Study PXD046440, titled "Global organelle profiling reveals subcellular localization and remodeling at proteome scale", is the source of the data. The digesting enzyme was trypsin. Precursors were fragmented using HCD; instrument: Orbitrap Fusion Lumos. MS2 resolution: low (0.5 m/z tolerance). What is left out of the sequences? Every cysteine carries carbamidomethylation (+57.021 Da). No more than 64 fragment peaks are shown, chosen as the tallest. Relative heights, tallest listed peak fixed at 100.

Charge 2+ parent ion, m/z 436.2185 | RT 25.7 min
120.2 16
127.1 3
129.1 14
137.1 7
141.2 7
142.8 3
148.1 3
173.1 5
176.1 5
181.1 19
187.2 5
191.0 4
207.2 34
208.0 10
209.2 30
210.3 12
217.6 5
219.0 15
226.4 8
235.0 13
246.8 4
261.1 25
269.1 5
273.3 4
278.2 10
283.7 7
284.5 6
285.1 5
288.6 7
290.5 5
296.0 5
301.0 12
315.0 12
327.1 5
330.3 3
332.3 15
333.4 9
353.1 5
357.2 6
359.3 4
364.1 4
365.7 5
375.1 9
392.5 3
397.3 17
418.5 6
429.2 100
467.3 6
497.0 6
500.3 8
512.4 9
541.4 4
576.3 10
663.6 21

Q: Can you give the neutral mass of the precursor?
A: 870.422 Da, calculated as (m/z − 1.00728) × 2.

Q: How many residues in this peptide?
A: It contains 8 residues.

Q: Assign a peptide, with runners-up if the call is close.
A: [Gln->pyro-Glu]-QPSFPANK
Chance of being right: 98%

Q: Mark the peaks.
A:
m/z 429.2: y4+
m/z 209.2: b2+
m/z 261.1: y2+
m/z 663.6: y6+
m/z 181.1: a2+
m/z 120.2: imm(F)
m/z 332.3: y3+
m/z 129.1: y1-H2O+
m/z 278.2: b3-H2O+
m/z 576.3: y5+
m/z 296.0: b3+
m/z 191.0: b2-H2O+

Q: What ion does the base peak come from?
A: The peak at m/z 429.2 belongs to y4+, i.e. the last 4 residues (PANK), charge 1+.